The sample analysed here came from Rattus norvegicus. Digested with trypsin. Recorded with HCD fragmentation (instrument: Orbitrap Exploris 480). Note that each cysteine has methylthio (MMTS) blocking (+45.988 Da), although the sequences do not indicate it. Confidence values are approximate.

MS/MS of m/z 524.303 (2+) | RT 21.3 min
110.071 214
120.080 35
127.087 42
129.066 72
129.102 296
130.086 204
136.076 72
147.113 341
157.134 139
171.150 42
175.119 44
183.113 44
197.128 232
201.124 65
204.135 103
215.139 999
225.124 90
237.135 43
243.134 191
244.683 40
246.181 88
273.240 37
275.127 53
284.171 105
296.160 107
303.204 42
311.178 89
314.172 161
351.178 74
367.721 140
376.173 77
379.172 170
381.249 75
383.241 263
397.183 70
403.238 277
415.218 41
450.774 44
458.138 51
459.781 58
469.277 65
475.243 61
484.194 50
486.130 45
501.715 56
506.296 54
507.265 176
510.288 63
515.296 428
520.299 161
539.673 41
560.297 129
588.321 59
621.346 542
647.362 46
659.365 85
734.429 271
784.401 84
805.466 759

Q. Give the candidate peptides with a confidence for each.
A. EIAITHHVK
Confidence: 0.99

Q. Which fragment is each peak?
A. 147.113 (y1), 246.181 (y2), 383.241 (y3), 520.299 (y4), 621.346 (y5), 311.178 (y5^2), 734.429 (y6), 367.721 (y6^2), 805.466 (y7), 403.238 (y7^2), 459.781 (y8^2), 243.134 (b2), 314.172 (b3), 129.102 (y1-H2O), 130.086 (y1-NH3), 450.774 (y8-H2O^2), 225.124 (b2-H2O), 296.160 (b3-H2O), 510.288 (b5-H2O), 784.401 (b7-H2O), 215.139 (a2), 515.296 (prec-H2O^2), 237.135 (internal HV), 275.127 (internal HH), 376.173 (internal THH), 475.243 (internal THHV), 110.071 (immonium H)

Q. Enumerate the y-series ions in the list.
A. y1, y2, y3, y4, y5, y6, y7 and y8.

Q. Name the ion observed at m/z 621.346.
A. Ion y5 is the peak at m/z 621.346: the last 5 residues (THHVK), charge 1+.